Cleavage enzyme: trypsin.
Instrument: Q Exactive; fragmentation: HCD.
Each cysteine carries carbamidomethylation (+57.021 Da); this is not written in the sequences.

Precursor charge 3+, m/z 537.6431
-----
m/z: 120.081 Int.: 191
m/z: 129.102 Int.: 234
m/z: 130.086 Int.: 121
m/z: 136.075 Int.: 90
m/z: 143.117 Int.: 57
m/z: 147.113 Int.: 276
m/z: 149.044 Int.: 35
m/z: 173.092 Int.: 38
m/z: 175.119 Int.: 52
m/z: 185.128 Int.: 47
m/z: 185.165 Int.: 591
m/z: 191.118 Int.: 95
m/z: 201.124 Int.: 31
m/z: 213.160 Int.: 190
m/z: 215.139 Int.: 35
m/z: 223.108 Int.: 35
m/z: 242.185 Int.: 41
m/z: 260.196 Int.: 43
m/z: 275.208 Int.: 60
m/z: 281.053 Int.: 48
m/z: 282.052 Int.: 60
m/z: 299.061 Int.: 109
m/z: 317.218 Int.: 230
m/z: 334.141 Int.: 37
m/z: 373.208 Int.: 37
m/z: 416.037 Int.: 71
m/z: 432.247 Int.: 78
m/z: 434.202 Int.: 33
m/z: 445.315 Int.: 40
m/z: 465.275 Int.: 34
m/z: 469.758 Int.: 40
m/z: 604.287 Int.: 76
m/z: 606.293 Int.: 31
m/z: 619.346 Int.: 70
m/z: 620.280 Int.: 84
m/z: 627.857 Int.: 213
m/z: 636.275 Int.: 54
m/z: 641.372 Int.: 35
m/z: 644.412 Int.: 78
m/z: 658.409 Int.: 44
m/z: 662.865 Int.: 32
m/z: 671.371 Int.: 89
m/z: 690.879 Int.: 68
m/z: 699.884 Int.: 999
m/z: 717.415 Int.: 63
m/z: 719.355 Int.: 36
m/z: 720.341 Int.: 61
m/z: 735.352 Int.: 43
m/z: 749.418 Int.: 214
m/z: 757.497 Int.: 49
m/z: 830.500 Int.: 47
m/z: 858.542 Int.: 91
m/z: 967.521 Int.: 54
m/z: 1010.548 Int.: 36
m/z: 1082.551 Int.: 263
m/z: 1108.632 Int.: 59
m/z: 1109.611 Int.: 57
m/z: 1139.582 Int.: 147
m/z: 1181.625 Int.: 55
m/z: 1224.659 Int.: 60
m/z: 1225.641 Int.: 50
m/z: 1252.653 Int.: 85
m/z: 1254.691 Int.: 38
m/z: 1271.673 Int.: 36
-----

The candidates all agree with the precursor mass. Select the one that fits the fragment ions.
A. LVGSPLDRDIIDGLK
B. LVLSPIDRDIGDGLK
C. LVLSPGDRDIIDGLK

It is A, LVGSPLDRDIIDGLK. How many b and y ions does each candidate match? 12 for A, 7 for B and 9 for C.

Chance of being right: 99%
Matched peaks: {"147.113": "y1 +K", "260.196": "y2 +L", "317.218": "y3 +G", "432.247": "y4 +D", "658.409": "y6 +II", "465.275": "y8 2+ +RD", "1254.691": "y11 +PLD", "627.857": "y11 2+", "671.371": "y12 2+ +S", "699.884": "y13 2+ +G", "749.418": "y14 2+ +V", "213.160": "b2 +LV", "129.102": "y1-H2O", "130.086": "y1-NH3", "619.346": "y11-NH3 2+", "662.865": "y12-NH3 2+", "690.879": "y13-H2O 2+", "185.165": "a2", "242.185": "a3"}